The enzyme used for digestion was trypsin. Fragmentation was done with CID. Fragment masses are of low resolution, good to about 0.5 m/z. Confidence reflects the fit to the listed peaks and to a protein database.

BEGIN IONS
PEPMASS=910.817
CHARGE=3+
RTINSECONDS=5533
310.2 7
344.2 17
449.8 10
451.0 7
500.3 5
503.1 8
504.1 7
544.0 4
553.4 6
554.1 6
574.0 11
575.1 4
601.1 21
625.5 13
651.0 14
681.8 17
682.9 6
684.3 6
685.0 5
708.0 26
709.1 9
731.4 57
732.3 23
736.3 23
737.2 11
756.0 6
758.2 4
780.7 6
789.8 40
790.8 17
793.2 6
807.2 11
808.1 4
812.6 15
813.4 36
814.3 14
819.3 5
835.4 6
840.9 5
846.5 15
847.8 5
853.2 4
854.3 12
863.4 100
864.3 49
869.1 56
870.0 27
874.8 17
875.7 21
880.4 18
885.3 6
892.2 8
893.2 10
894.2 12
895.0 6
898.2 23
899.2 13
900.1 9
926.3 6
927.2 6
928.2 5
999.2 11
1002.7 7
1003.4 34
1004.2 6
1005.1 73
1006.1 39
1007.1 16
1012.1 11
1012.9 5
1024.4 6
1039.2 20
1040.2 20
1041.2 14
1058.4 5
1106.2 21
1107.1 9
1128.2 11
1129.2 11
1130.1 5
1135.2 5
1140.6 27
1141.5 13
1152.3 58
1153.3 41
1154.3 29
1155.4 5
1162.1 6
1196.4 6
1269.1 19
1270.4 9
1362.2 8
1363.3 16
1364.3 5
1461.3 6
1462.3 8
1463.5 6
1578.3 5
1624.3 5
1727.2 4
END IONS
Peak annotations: none made
Candidate: no peptide assigned
Measured neutral mass: 2729.429 Da